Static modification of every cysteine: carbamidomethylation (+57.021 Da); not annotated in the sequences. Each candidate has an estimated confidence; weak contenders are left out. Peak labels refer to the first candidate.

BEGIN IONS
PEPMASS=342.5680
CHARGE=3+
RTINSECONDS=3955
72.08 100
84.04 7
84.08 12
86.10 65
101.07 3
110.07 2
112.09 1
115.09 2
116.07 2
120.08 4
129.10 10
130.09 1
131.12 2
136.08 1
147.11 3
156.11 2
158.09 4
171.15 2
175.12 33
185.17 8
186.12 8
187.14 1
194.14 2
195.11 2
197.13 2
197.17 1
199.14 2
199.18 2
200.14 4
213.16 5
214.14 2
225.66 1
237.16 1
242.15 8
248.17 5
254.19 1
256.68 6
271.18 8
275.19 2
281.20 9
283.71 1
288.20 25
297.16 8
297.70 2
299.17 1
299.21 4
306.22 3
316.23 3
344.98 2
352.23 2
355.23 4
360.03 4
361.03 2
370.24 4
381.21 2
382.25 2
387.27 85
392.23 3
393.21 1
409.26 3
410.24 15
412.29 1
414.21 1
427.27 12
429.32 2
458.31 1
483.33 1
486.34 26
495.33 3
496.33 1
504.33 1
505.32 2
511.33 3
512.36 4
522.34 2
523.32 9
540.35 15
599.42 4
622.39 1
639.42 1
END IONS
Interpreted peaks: 72.08 [immonium V]; 84.04 [immonium Q-NH3]; 84.08 [immonium K-NH3]; 86.10 [immonium L/I]; 101.07 [immonium Q]; 112.09 [immonium R-NH3]; 158.09 [y_1-NH3]; 171.15 [VV-CO internal]; 175.12 [y_1]; 185.17 [LV-CO internal]; 186.12 [b_2]; 194.14 [y_3++]; 199.14 [VV internal]; 213.16 [LV internal]; 214.14 [b_4++]; 242.15 [LQ internal]; 271.18 [y_2-NH3]; 281.20 [b_3-H2O]; 288.20 [y_2]; 299.21 [b_3]; 355.23 [LQL internal]; 370.24 [y_3-NH3]; 387.27 [y_3]; 409.26 [b_4-H2O]; 410.24 [b_4-NH3]; 427.27 [b_4]; 483.33 [KLQL internal]; 486.34 [y_4]; 512.36 [a_5]; 522.34 [b_5-H2O]; 523.32 [b_5-NH3]; 540.35 [b_5]; 599.42 [y_5]; 622.39 [b_6-NH3]; 639.42 [b_6]
Best candidate: GKLQLVVLR
Assignment confidence: near certain, 99%
PTMs: none
Formula: C47H88N14O11
Calculated mass: 1024.6757 Da
Precursor error: +6.3 ppm
Bonds covered: 7 of 8
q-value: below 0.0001
Protein match: Tight junction protein 2 (TJP2, Q9UDY2)
Location: 375-383
Organism: Homo sapiens
Observed mass: 1024.682 Da
Stretches of unproven order: G1-K2

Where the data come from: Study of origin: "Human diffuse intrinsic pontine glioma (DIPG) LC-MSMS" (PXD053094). The sample originates from Homo sapiens. Sample details: material: anti-Flag immunoprecipitate from whole-cell lysate; extract: Flag affinity pull-down, SDS-PAGE gel bands. For digestion, trypsin was used. Instrument: Q Exactive HF, HCD.